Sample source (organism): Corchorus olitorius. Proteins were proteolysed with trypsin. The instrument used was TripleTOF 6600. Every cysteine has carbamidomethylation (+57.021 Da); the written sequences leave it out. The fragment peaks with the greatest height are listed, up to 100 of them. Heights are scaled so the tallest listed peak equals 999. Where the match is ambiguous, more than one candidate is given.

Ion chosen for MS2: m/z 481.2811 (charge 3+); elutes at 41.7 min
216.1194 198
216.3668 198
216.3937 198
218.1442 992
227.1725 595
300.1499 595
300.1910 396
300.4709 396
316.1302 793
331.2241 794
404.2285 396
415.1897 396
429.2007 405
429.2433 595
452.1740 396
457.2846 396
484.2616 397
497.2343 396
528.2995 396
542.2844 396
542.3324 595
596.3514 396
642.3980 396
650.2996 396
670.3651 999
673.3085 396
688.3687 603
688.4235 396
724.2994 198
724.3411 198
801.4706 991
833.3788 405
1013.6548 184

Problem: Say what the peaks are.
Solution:
y2 +AK 218.1442
y3 +L 331.2241
y6 +EDL 688.3687
b3 +IWE 429.2007
y6-H2O 670.3651
int WEV 415.1897

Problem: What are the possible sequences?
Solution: IWEVIIEDLLAK (firm, 98%)

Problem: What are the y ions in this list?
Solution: y2, y3 and y6.

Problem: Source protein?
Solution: Pectin acetylesterase (COLO4_16728, A0A1R3JFX7), residues 149 to 160.

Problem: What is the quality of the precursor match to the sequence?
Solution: m/z (calc) = 481.2815; error = -0.9 ppm.